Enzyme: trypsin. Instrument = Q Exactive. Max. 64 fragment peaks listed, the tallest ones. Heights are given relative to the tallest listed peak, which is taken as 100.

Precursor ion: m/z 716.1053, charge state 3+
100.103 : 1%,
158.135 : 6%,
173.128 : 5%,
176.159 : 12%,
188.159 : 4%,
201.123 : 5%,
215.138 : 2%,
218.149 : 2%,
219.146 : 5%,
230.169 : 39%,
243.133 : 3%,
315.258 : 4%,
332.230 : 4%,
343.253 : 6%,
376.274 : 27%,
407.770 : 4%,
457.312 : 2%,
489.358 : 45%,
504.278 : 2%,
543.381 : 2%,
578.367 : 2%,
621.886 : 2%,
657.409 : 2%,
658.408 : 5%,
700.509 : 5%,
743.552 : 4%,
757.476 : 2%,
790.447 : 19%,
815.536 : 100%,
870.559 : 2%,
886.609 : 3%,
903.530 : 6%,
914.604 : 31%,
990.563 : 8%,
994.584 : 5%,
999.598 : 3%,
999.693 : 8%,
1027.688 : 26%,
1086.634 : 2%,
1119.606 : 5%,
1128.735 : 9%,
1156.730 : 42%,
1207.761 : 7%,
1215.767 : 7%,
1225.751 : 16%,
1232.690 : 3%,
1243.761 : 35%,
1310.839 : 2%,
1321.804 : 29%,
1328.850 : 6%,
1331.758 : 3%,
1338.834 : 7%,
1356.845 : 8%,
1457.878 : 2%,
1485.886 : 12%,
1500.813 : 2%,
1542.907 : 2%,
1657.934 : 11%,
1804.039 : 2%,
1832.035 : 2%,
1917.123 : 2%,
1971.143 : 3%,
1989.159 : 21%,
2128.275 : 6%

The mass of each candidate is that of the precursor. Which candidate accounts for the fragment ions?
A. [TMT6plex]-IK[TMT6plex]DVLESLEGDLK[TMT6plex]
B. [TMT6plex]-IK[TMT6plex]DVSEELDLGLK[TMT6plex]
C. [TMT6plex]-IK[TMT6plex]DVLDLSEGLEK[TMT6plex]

(A)

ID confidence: 99%
Explained peaks:
b3	815.536
y2	489.358
b6	1156.730
cleaved tag	230.169
b7	1243.761
b4	914.604
y1	376.274
b5	1027.688
y5	790.447
b7-H2O	1225.751
b9	1485.886
b11	1657.934
a6	1128.735
y7	990.563
b8	1356.845
a5	999.693
b8-H2O	1338.834
a7	1215.767
y6	903.530
b1	343.253
a8	1328.850
internal SL-CO	173.128
y8	1119.606
b2	700.509
internal SL	201.123
a1	315.258
y10	1331.758
y9	1232.690
a4	886.609
internal LE	243.133
b10	1542.907
y12	1804.039
internal LE-CO	215.138